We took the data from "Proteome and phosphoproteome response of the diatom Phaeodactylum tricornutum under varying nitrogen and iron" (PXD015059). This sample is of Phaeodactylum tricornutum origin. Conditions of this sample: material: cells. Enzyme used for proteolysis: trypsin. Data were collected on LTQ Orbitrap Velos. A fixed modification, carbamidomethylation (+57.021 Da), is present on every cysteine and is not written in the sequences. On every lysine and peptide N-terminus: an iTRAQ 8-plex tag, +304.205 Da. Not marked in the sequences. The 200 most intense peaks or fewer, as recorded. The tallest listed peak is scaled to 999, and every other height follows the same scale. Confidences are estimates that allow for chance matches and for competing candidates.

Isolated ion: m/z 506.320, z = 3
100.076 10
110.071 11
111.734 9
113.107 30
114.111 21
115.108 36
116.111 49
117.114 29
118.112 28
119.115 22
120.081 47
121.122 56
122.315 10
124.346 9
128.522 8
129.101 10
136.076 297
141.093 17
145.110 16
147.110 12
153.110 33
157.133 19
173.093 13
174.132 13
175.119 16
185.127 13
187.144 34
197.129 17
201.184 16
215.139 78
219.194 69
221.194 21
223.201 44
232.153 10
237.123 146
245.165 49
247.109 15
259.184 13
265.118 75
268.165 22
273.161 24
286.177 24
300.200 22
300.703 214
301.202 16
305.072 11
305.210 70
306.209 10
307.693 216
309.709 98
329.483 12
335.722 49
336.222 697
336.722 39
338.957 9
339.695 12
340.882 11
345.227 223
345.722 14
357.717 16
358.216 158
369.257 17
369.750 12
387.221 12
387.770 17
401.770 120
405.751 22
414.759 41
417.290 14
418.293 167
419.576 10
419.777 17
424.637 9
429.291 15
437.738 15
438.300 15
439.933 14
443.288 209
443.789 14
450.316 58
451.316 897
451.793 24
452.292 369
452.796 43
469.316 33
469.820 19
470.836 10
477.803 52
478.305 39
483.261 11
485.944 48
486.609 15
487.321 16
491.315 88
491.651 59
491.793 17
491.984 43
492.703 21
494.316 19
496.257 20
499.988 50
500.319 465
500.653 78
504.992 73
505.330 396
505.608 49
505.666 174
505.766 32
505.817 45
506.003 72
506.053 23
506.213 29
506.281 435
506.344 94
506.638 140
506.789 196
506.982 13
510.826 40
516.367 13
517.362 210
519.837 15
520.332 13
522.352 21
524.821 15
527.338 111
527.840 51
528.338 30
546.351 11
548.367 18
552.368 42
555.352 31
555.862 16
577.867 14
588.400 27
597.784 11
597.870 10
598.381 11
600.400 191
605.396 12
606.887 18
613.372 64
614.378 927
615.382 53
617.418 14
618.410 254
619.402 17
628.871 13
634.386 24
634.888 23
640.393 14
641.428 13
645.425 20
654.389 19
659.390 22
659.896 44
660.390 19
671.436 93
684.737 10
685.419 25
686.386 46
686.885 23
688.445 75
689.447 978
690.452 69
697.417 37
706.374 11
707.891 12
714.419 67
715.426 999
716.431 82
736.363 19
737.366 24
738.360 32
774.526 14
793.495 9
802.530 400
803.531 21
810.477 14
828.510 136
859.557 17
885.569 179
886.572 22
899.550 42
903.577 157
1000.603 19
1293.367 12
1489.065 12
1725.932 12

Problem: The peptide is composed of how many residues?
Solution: Residues: 8.

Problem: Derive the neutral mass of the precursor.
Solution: With 1.00728 as the proton mass, (m/z − 1.00728) × 3 = 1515.938 Da.

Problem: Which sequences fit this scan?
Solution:
1. LVTAITYK 99%

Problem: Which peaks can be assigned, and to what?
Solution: 113.107 = reporter; 114.111 = reporter; 115.108 = reporter; 116.111 = reporter; 117.114 = reporter; 118.112 = reporter; 119.115 = reporter; 121.122 = reporter; 136.076 = imm Y; 157.133 = int AI-CO; 173.093 = int TA; 185.127 = int AI; 187.144 = int IT-CO; 197.129 = int IT-H2O; 215.139 = int IT; 237.123 = int TY-CO; 247.109 = int TY-H2O; 265.118 = int TY; 268.165 = int TAI-H2O; 286.177 = int TAI; 305.210 = cleaved tag; 307.693 = y2(2+); 358.216 = y3(2+); 387.221 = int TAIT; 405.751 = y4-H2O(2+); 414.759 = y4(2+); 418.293 = b1; 451.316 = y1; 491.793 = y6-H2O(2+); 500.319 = precursor-H2O(3+); 500.653 = precursor-H2O(3+)+i; 517.362 = b2; 600.400 = b3-H2O; 614.378 = y2; 615.382 = y2+i; 618.410 = b3; 671.436 = b4-H2O; 689.447 = b4; 690.452 = b4+i; 697.417 = y3-H2O; 715.426 = y3; 716.431 = y3+i; 802.530 = b5; 803.531 = b5+i; 828.510 = y4; 885.569 = b6-H2O; 886.572 = b6-H2O+i; 899.550 = y5; 903.577 = b6

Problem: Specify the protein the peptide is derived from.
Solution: Aspartate kinase (A0A172E6T9), residues 164 to 171.